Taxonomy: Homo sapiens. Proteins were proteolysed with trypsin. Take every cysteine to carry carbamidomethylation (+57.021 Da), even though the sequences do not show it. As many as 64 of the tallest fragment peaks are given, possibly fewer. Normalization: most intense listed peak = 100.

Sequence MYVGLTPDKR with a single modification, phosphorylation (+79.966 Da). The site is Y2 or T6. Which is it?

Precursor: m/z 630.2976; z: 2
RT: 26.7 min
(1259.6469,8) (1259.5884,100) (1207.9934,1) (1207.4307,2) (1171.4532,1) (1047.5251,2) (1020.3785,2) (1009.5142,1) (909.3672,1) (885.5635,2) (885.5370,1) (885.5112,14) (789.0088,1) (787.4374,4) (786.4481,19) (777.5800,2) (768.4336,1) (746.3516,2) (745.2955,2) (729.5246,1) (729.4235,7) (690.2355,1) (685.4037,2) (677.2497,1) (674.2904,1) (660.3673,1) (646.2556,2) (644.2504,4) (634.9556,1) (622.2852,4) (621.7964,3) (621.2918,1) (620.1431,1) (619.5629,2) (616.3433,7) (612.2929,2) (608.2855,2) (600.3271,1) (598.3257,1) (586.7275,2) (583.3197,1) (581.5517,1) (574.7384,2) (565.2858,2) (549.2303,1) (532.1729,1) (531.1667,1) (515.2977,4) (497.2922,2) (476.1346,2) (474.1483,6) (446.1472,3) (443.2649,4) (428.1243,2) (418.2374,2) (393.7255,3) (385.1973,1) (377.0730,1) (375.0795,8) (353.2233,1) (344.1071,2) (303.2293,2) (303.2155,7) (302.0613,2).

Assigned site Y2: MY(+79.97)VGLTPDKR. The evidence from b2 at 375.0795, y7 at 786.4481 and y8 at 885.5112 fits Y2 and not T6.

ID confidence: 99%
Fragment annotation: y2 303.2155 | b2 375.0795 | y7++ 393.7255 | y3 418.2374 | y8++ 443.2649 | a3 446.1472 | b3 474.1483 | y4-H2O 497.2922 | y4 515.2977 | b4 531.1667 | y5-H2O 598.3257 | y5 616.3433 | precursor-H2O++ 621.2918 | b5 644.2504 | y6 729.4235 | b6 745.2955 | y7-H2O 768.4336 | y7 786.4481 | y8 885.5112 | precursor 1259.5884